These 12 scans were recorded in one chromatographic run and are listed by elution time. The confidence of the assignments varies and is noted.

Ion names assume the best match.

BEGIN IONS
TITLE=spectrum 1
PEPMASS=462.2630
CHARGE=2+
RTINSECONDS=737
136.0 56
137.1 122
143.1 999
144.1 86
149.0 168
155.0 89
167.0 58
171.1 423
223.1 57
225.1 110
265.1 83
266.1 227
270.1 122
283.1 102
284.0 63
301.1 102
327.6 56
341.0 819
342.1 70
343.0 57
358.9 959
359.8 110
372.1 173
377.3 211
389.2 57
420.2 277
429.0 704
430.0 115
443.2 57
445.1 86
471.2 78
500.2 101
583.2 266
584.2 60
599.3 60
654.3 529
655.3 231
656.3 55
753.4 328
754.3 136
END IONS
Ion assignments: 155.0 y1, 283.1 y2, 420.2 y3, 583.2 y4, 654.3 y5, 327.6 y5^2, 753.4 y6, 377.3 y6^2, 171.1 b2, 270.1 b3, 137.1 y1-18, 265.1 y2-18, 266.1 y2-17, 143.1 a2, 136.0 immonium Y, 584.2 y4 iso1, 655.3 y5 iso1, 754.3 y6 iso1
Ranking:
1) GLVAYHQK[Label:13C(6)15N(2)] - very strong
Modifications: a heavy SILAC label on K8 | Elemental formula: C36[13C]6H66N10[15N]2O11 | Bond coverage: 6 of 7

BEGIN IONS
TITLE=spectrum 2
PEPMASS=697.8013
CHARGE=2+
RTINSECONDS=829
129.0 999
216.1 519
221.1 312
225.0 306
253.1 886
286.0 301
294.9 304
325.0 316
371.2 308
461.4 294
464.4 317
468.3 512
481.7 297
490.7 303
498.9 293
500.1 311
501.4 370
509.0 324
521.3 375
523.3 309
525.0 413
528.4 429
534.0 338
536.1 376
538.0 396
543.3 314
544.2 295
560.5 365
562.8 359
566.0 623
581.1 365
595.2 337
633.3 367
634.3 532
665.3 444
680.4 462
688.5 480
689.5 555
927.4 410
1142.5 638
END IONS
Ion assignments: 927.4 y9, 464.4 y9^2, 1142.5 y11, 253.1 b2, 225.0 a2, 688.5 precursor-18^2
Ranking:
1) HDNTGGSYGGTYR[Label:13C(6)15N(4)] - very weak

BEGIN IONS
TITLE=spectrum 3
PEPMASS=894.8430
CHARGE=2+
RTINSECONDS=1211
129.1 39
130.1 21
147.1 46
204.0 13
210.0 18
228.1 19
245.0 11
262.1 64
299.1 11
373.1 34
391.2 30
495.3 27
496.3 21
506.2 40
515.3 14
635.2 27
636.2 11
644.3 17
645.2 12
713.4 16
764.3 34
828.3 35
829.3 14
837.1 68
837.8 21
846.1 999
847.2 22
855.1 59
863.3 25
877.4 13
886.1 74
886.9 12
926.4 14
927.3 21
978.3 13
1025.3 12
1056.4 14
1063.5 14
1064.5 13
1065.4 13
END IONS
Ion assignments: 147.1 y1, 262.1 y2, 391.2 y3, 506.2 y4, 635.2 y5, 764.3 y6, 863.3 y7, 515.3 b5, 373.1 y3-18, 713.4 b7-98, 828.3 b8-98, 927.3 b9-98, 1056.4 b10-98, 846.1 precursor-98^2, 886.1 precursor-18^2, 636.2 y5 iso1, 829.3 b8-98 iso1
Ranking:
1) RAASEES[Phospho]DVEEDEDK - strong
2) RAAS[Phospho]EESDVEEDEDK - very weak
Positional isomers that this scan does not fully resolve.
Modifications: phosphorylation on S7 | Elemental formula: C66H106N19O37P | Bond coverage: 8 of 14

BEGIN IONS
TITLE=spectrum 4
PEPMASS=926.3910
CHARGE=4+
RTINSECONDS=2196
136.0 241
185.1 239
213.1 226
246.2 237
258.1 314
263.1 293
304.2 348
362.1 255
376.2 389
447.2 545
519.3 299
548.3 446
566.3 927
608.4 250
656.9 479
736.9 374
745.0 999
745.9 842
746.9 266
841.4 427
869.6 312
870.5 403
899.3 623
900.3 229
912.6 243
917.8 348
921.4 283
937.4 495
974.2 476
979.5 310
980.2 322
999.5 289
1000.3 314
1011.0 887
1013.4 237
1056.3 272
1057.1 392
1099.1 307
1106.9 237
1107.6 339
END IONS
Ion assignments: 246.2 y2, 999.5 y18^2, 1056.3 y19^2, 1106.9 y20^2, 258.1 b2, 136.0 immonium Y
Ranking:
1) QESQDHDGVDSQYTNGTQNDDSERFEAAESDVK isolated at M+1 - weak

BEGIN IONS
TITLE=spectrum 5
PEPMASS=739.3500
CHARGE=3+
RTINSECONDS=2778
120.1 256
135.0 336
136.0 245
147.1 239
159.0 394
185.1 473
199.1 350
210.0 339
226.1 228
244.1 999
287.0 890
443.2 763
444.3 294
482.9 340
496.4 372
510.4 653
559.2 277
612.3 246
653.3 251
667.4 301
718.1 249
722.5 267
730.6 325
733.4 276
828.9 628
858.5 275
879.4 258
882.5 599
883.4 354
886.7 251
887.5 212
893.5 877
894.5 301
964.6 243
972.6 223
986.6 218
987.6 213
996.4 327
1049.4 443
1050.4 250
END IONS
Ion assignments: 147.1 y1, 244.1 y2, 559.2 y4, 1049.4 y9, 667.4 y11^2, 886.7 y15^2, 443.2 b4, 653.3 b6, 882.5 b8, 510.4 b9^2, 612.3 b11^2, 828.9 b15^2, 893.5 b16^2, 986.6 b17^2, 226.1 y2-18, 722.5 y12-18^2, 120.1 immonium F, 159.0 immonium W, 444.3 b4 iso1, 883.4 b8 iso1, 1050.4 y9 iso1
Ranking:
1) NRGDPITQHFGFGNDEWPK isolated at M+1 - very strong
Modifications: none | Elemental formula: C99H139N29O30 | Bond coverage: 10 of 18

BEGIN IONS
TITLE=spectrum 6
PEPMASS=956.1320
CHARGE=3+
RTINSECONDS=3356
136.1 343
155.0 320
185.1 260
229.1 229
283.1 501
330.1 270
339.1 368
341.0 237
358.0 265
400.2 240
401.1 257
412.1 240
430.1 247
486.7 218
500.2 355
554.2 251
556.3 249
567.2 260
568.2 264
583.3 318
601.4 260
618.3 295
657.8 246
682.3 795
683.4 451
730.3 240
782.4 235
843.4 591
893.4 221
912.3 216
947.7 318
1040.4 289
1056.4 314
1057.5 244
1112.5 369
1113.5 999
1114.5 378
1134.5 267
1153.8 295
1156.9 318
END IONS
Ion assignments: 1040.4 y8, 400.2 b4, 682.3 b7, 1112.5 b11, 893.4 y7-18, 554.2 y4 or b6, 1156.9 b21^2 or y19^2, 136.1 immonium Y
Ranking:
1) KLSAPGQPGLYIDQDELEIDEDEYK isolated at M+1 - strong
Modifications: none | Elemental formula: C126H193N29O47 | Bond coverage: 4 of 24

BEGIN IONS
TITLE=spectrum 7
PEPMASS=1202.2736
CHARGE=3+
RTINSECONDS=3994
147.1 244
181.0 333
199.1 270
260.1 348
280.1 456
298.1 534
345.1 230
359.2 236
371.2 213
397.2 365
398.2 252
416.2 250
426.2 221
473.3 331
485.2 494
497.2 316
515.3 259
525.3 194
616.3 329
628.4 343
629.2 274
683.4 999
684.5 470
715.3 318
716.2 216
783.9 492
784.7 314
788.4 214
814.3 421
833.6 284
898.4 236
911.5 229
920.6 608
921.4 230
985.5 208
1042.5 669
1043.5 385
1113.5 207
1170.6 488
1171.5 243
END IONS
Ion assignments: 147.1 y1, 260.1 y2, 359.2 y3, 473.3 y4, 683.4 y6, 898.4 y8, 985.5 y9, 1042.5 y10, 1170.6 y12, 783.9 y16^2, 833.6 y17^2, 515.3 b6, 628.4 b7, 788.4 b8, 920.6 b18^2, 426.2 b5-18, 911.5 b18-18^2, 416.2 a5, 1113.5 y11 or y22^2, 684.5 y6 iso1, 1043.5 y10 iso1, 1171.5 y12 iso1
Ranking:
1) VSGSIAIC[Carbamidomethyl]GTDYPGSENMVVPTVVGAGSSQPINVIK isolated at M+1 - strong
Modifications: carbamidomethylation on C8 | Elemental formula: C155H255N41O53S2 | Bond coverage: 15 of 35

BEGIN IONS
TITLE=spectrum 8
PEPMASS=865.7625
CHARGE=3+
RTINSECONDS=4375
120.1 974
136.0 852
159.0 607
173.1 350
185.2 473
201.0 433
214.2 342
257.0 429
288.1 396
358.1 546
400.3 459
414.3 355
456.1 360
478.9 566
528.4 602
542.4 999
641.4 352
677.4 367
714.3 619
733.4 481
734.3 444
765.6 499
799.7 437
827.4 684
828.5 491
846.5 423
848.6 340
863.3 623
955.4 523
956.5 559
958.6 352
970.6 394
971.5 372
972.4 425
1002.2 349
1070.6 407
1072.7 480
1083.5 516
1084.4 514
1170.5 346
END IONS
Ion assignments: 677.4 y6, 863.3 y8, 1170.5 y11, 358.1 b3, 714.3 b6, 827.4 b7, 414.3 b7^2, 955.4 b8, 1083.5 b9, 542.4 b9^2, 136.0 immonium Y, 159.0 immonium W
Ranking:
1) YGHVAWIQQILDGSYADAMNTLK isolated at M+1 - strong
Modifications: none | Elemental formula: C117H176N30O35S | Bond coverage: 8 of 22

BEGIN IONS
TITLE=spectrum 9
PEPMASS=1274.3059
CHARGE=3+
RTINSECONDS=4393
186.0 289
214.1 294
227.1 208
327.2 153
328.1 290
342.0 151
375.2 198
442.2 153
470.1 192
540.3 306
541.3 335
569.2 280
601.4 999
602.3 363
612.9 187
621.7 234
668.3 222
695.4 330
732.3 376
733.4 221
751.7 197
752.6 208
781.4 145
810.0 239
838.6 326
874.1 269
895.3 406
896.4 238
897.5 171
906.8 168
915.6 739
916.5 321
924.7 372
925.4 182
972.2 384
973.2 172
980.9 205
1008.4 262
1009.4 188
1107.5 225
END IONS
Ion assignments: 375.2 y3, 601.4 y5, 732.3 y6, 895.3 y7, 1008.4 y8, 1107.5 y9, 214.1 b2, 327.2 b3, 540.3 b5, 925.4 b9, 621.7 b12^2, 695.4 b13^2, 924.7 b17^2, 980.9 b18^2, 915.6 b17-18^2, 972.2 b18-18^2, 186.0 a2, 838.6 y14^2 or b8, 874.1 b16^2 or y15^2, 602.3 y5 iso1, 896.4 y7 iso1, 1009.4 y8 iso1
Ranking:
1) NVIGRPNSSSTEFLDETLLAPEDQVVIYMPEIDK isolated at M+1 - very strong
Modifications: none | Elemental formula: C168H267N41O58S | Bond coverage: 14 of 33

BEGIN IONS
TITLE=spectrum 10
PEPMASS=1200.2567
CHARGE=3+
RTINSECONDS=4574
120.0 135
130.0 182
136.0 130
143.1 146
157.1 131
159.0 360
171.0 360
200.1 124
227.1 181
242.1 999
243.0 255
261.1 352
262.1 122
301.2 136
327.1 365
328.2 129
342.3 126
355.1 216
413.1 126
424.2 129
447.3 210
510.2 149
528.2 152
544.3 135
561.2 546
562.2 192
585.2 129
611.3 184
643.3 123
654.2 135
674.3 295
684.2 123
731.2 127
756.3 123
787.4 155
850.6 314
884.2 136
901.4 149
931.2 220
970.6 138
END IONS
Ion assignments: 261.1 y2, 447.3 y3, 561.2 y4, 674.3 y5, 787.4 y6, 901.4 y7, 850.6 y14^2, 171.0 b2, 242.1 b3, 355.1 b4, 654.2 b7, 130.0 y1-17, 143.1 a2, 327.1 a4, 424.2 a5, 159.0 immonium W, 562.2 y4 iso1
Ranking:
1) GIAIPTTIDIDQISGGWC[Carbamidomethyl]PEIDDTQNLLNWNK isolated at M+1 - strong
Modifications: carbamidomethylation on C18 | Elemental formula: C158H245N41O53S | Bond coverage: 11 of 31

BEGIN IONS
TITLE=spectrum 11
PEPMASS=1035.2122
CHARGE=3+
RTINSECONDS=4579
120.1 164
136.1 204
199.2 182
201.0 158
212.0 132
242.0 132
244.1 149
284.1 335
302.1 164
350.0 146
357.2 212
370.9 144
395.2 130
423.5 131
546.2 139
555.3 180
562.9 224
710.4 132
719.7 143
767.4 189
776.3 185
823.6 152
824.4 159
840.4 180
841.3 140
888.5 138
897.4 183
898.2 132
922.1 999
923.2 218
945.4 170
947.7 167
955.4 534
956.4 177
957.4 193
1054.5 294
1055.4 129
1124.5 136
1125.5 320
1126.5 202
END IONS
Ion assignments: 395.2 y3, 555.3 y4, 840.4 y7, 955.4 y8, 1054.5 y9, 1125.5 y10, 1124.5 b10, 562.9 b10^2, 897.4 b16^2, 888.5 b16-18^2, 719.7 b13^2 or y13^2, 120.1 immonium F, 136.1 immonium Y, 956.4 y8 iso1, 1055.4 y9 iso1, 1126.5 y10 iso1
Ranking:
1) VLHTPNIAYDLLSLNELAAVDITAC[Carbamidomethyl]FTK isolated at M+1 - strong
Modifications: carbamidomethylation on C25 | Elemental formula: C140H224N34O43S | Bond coverage: 8 of 27

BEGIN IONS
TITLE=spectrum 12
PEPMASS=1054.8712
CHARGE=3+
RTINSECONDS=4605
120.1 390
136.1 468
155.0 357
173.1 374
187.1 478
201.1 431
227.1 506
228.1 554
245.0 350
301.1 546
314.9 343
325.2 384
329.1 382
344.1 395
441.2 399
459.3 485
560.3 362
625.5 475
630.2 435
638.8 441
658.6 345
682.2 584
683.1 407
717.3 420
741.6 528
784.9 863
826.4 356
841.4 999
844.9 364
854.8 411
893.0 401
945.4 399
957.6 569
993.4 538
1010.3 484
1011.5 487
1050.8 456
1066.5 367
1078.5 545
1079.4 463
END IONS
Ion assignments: 301.1 y3, 459.3 y5, 1010.3 y10, 329.1 b3, 187.1 a2
Ranking:
1) TLNISSDMSDSVLSTLLMDQPEIIVGTPGK isolated at M+1 - weak

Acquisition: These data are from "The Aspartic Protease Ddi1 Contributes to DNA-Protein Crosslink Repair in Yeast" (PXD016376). The sample is from Saccharomyces cerevisiae. Conditions of this sample: material: chromatin fraction. Proteolysis was carried out with trypsin. The fragmentation method was HCD, and the measurements were made on Orbitrap Fusion. Fragment tolerance: 0.5 m/z.